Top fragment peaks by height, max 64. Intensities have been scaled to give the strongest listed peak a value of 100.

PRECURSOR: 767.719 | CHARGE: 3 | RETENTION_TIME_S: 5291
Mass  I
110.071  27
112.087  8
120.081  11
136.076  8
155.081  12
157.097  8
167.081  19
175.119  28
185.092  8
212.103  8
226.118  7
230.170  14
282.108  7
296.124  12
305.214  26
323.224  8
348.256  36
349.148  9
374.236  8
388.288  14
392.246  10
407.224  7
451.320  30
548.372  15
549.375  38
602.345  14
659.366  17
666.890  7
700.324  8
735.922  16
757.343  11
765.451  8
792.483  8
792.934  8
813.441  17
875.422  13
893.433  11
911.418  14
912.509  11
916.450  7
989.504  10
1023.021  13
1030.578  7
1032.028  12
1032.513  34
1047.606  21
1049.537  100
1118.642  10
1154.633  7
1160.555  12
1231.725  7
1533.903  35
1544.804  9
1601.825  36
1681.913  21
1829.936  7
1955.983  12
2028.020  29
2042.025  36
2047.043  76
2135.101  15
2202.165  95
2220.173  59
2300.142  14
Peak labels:
1049.537	y8
1601.825	y14
1032.513	y8-NH3
175.119	y1
305.214	intact tag
659.366	b4-H3PO4
813.441	b6-H3PO4
602.345	b3-H3PO4
911.418	b6
912.509	b7-H3PO4
757.343	b4
1544.804	y13
212.103	GPG internal
136.076	imm(Y)
700.324	b3
112.087	imm(R-NH3)
1154.633	b9-H3PO4
1829.936	y16
Candidate sequences:
#1 (+304.21)-S(+79.97)VEGPGVLEPSLEEYRR (90%)
Modified residues: a TMTpro tag on the N-terminus and phosphorylation on S1 | Formula: C91[13C]7H159N24[15N]2O35P | Theoretical neutral mass: 2300.1374 Da | Intensity explained: 30% | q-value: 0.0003 | Protein match: Family with sequence similarity 171, member A2 (Fam171a2, D3ZT47) | Residues the ladder does not order: V2-E3, P5-G6, V7-E9, P10-R16

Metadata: Sample from Rattus norvegicus. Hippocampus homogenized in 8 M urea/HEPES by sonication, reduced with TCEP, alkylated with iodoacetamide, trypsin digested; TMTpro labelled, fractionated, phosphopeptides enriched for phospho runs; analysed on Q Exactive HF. Sample details: material: hippocampus; time: aged (70 weeks old at start); extract: phosphopeptide enrichment; tmt mix: ethanol gavage and water gavage rats; fraction: 5. Digested with trypsin. Mass spectrometer: Q Exactive HF.